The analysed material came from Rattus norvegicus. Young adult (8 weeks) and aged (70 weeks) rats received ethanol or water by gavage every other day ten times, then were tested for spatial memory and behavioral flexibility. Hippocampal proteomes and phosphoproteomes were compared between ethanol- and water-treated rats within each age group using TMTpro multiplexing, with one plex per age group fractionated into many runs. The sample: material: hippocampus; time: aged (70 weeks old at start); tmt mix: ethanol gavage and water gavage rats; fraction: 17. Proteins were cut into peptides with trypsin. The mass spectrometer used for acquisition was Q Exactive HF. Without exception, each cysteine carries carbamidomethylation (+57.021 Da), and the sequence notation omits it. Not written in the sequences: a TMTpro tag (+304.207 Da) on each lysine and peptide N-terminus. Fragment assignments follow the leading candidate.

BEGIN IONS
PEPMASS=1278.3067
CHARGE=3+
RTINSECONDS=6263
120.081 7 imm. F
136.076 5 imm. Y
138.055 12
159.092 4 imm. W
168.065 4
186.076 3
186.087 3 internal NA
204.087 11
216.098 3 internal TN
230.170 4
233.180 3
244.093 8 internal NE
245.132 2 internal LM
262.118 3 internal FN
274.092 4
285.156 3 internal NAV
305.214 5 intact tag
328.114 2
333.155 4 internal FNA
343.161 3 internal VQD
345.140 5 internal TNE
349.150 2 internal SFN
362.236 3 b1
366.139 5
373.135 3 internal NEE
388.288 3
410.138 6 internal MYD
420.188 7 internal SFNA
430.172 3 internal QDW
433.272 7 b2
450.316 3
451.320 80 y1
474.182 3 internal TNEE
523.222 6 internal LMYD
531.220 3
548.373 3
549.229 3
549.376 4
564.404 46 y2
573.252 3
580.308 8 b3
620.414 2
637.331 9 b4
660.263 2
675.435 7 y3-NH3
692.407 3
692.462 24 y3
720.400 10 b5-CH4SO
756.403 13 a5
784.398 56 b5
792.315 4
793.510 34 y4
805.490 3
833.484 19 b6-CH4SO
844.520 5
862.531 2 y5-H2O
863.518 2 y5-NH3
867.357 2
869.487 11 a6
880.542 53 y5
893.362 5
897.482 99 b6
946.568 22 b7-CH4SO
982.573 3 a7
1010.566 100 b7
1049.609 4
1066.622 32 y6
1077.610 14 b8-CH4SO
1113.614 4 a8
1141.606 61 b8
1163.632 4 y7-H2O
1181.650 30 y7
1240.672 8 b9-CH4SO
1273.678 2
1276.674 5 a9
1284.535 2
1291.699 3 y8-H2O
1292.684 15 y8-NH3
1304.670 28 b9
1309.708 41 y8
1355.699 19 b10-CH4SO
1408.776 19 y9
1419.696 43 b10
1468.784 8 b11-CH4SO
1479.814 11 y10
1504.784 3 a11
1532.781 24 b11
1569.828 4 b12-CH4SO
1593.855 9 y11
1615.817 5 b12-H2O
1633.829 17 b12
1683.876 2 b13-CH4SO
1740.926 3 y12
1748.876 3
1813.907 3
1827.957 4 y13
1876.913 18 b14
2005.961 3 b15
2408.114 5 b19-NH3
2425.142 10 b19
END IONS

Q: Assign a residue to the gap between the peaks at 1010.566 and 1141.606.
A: Subtraction gives 131.040, which matches the residue mass of methionine (M) (131.040).

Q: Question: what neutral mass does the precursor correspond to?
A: By the relation M = (m/z − 1.00728) × 3, M is 3831.898 Da.

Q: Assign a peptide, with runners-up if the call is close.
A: GAM[Oxidation]GFILMYDITNEESFNAVQDWSTQIK
ID confidence: 99%
Close rivals: nothing close

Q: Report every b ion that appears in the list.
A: b1, b2, b3, b4, b5, b6, b7, b8, b9, b10, b11, b12, b14, b15 and b19.

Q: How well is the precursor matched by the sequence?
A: The computed m/z is 1278.3068; the error is therefore -0.1 ppm.

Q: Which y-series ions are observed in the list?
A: y1, y2, y3, y4, y5, y6, y7, y8, y9, y10, y11, y12 and y13.

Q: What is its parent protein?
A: Ras-related protein Rab-3A (Rab3a, P63012), residues 94 to 121; it is shared, with other genes numbering 1.